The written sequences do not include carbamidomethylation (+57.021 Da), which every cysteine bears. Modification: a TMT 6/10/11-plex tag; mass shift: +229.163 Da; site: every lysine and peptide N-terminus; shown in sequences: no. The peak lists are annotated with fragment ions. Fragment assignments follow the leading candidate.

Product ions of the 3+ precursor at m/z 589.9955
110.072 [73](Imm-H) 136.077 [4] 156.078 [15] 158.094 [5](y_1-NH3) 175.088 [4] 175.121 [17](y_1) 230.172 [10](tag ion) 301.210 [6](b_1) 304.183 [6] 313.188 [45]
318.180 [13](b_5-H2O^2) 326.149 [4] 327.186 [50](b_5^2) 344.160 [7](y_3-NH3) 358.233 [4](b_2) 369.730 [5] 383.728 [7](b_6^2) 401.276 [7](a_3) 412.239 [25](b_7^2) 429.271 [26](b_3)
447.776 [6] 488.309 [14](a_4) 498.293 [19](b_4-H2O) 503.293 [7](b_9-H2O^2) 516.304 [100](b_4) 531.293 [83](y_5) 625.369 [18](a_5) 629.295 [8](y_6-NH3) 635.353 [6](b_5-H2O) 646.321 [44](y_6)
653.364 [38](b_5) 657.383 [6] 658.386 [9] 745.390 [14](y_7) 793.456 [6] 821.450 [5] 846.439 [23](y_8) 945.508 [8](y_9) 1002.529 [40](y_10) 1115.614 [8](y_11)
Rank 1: AGASHIGVTVN[Deamidated]GLGER
ID confidence: secure, 99%
Modifications: deamidation on N11
Elemental formula: C72[13C]4H127N22[15N]O25
Monoisotopic mass: 1766.9478 Da
Explained intensity: 85%
Bond coverage: 12 of 15
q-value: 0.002
Protein: Homocitrate synthase (Dhaf_1522, B8FP49)
Protein positions: 213-228
Taxon: Desulfitobacterium hafniense
Neutral mass: 1766.965 Da
Order taken from the database: G12-E15

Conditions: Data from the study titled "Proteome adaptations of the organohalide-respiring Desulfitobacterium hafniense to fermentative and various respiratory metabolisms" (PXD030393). Sampled organism(s): Desulfitobacterium hafniense DCB-2. Conditions of this sample: strain: DCB-2; material: cells; extract: OFF-Gel peptide fraction; fraction: 05. Protease used: trypsin. Fragmentation by HCD; spectra measured on Orbitrap Fusion Lumos.